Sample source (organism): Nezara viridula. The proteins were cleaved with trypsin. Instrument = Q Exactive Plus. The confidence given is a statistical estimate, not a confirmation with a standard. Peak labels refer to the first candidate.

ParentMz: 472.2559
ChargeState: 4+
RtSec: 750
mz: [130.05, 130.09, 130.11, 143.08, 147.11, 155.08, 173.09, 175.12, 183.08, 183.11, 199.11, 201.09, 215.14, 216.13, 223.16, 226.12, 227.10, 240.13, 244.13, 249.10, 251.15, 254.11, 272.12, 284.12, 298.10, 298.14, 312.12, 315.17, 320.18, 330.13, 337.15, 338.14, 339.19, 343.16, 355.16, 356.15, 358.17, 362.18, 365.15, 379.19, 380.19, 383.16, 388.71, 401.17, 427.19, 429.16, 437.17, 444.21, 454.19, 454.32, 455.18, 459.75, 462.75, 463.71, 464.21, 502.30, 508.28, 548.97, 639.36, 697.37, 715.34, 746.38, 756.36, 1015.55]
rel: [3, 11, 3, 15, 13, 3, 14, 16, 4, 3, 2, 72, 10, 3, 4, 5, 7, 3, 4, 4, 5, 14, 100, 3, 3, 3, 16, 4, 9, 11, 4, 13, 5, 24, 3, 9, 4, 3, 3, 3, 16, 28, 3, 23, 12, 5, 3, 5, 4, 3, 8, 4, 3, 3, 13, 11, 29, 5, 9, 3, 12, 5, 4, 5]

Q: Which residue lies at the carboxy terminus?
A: K, lysine.

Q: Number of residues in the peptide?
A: Residue count: 17.

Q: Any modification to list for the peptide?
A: No, nothing to report.

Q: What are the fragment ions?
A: 147.11 [y(1) +K], 502.30 [y(5)], 639.36 [y(6) +H], 320.18 [y(6)++], 388.71 [y(7)++ +H], 459.75 [y(9)++ +AA], 1015.55 [y(10) +P], 508.28 [y(10)++], 339.19 [y(10)+++], 697.37 [y(13)++ +YSK], 380.19 [b(3) +LEH], 130.09 [y(1)-NH3], 362.18 [b(3)-H2O], 215.14 [a(2)], 240.13 [PAA internal]

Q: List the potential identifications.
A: LEHLYSKPAAHHGGQIK (99%)

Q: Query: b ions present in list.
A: b3.